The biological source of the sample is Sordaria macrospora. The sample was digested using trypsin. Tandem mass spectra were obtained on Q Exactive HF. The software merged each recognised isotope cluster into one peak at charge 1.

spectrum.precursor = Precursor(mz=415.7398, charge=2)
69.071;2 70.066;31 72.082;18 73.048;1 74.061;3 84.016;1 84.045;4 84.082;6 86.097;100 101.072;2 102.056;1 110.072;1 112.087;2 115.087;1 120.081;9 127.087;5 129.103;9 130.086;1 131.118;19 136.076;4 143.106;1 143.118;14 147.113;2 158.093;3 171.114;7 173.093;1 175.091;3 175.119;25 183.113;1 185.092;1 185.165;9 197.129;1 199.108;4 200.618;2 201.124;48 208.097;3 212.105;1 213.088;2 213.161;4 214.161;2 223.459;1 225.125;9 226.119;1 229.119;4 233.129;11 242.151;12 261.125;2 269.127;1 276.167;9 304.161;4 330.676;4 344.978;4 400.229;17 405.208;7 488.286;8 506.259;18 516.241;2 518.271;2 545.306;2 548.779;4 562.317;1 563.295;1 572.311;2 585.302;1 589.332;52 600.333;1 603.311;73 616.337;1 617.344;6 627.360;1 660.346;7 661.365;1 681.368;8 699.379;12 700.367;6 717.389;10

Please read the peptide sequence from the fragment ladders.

Charge 2+ and m/z 415.7398 put the neutral mass of the precursor at 829.465 Da.

y-ion ladder, read starting at the C-terminus, from H2O plus a proton (19.018):
y1 175.119: +156.101 = R
y2 304.161: +129.042 = E
y4 488.286: +184.125 = possibly A + L/I
y5 589.332: +101.046 = T
y6 717.389: +128.057 = Q
Step from the final y ion to the whole peptide (MH+): 113.08 = L/I

Sequence with mass gaps: LQT[184.125]ER. Mass does not tell L from I, so L stands for either.

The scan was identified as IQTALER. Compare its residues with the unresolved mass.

The gap of 184.125 is AL, calculated 184.121.
Its calculated mass is 829.466 Da, and the precursor gives 829.465.

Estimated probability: 95%
Peak assignments: T immonium at 74.061, E-H2O immonium at 84.045, L/I immonium at 86.097, Q immonium at 101.072, E immonium at 102.056, R-NH3 immonium at 112.087, y1-NH3 at 158.093, y1 at 175.119, b2-NH3 at 225.125, b2 at 242.151, y2 at 304.161, y4 at 488.286, y5-NH3 at 572.311, y5 at 589.332, y6-H2O at 699.379, y6-NH3 at 700.367, y6 at 717.389